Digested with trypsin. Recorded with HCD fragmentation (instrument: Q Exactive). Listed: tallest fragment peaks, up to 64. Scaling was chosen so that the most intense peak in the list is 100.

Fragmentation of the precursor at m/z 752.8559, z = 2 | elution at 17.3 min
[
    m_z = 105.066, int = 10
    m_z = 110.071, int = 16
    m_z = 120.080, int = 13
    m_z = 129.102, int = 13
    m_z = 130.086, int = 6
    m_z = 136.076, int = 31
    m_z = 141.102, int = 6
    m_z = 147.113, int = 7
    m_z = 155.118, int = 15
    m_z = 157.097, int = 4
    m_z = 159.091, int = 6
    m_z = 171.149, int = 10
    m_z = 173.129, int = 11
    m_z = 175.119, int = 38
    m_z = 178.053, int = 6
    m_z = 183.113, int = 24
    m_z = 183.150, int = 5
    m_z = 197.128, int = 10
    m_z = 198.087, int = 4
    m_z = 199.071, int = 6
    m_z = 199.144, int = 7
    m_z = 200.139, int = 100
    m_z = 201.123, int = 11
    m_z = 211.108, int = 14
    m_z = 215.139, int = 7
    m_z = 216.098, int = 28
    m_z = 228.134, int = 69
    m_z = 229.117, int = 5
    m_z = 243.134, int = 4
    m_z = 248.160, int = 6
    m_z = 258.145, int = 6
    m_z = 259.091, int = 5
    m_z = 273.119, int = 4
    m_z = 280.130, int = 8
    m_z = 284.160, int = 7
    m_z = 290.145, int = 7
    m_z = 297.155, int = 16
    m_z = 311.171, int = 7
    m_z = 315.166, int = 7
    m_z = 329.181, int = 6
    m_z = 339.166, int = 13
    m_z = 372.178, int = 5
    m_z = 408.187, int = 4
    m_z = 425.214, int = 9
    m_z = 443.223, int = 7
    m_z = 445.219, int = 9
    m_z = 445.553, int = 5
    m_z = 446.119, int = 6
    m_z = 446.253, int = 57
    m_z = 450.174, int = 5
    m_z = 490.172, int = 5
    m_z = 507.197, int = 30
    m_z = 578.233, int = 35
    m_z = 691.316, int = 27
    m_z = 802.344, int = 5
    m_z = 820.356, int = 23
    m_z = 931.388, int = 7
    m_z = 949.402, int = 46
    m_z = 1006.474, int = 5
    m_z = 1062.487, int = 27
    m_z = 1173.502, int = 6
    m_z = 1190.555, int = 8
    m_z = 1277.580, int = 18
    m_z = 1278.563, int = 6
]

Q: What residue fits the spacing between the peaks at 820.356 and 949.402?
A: That is a gap of 129.046, so it matches glutamate (E) (residue mass 129.043).

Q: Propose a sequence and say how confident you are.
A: NLSQIEELAGC(+57.02)DR (confidence 99%)

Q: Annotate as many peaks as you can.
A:
200.139,a2
228.134,b2
949.402,y8
175.119,y1
578.233,y5
507.197,y4
216.098,internal SQ
1062.487,y9
691.316,y6
183.113,internal LS-H2O
820.356,y7
1277.580,y11
297.155,b3-H2O
211.108,b2-NH3
201.123,internal LS
173.129,internal LS-CO
425.214,b4-H2O
1190.555,y10
931.388,y8-H2O
311.171,internal LSQ-H2O
290.145,y2
315.166,b3
215.139,internal IE-CO
443.223,b4
329.181,internal LSQ
802.344,y7-H2O
450.174,y3
259.091,internal EE
372.178,internal IEE
490.172,y4-NH3
243.134,internal IE
198.087,internal SQ-H2O
273.119,y2-NH3

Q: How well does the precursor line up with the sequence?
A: The error is -1.0 ppm, given a calculated m/z of 752.8567.

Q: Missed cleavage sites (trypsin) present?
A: The peptide contains none.

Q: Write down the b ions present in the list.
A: b2, b3 and b4.

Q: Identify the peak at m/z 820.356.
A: mz=820.356; ion=y7; description=the last 7 residues (ELAGCDR), charge 1+